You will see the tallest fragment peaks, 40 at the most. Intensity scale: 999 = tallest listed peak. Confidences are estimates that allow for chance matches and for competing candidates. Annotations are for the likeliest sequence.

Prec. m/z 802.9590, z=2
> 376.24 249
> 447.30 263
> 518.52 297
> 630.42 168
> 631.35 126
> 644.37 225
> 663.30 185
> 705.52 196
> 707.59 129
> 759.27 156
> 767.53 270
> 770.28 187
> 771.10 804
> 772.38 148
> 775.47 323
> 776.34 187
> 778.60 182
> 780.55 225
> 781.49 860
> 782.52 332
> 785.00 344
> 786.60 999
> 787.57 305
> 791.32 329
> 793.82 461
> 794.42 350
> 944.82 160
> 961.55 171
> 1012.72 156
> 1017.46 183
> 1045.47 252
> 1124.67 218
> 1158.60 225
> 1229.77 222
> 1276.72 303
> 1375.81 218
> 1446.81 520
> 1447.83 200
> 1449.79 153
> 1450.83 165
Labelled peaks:
ion	m/z
y1+	376.24
y2+	447.30
y6+	775.47
y7+	961.55
y11+	1276.72
b5+	644.37
b9+	1045.47
b10+	1158.60
b11+	1229.77
precursor-H2O++	793.82
y6+ 13C	776.34
Putative peptide: [+229.1629]-VGSGNWGSAIAK[+229.1629]
ID confidence: 0.99
Also possible: none in contention
Monoisotopic mass: 1603.9088 Da | Precursor error: -3.3 ppm | Cleavages seen: 6 of 11 | Protein's organism: Rattus norvegicus | Termini: one end was not made by the enzyme | Residues the ladder does not order: G2-N5, G7-A9

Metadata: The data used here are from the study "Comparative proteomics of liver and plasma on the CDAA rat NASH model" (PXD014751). Biological source: Rattus norvegicus. For digestion, trypsin was used. Tandem mass spectra were obtained on Orbitrap Fusion Lumos by means of CID fragmentation. Fragment tolerance: 0.5 m/z.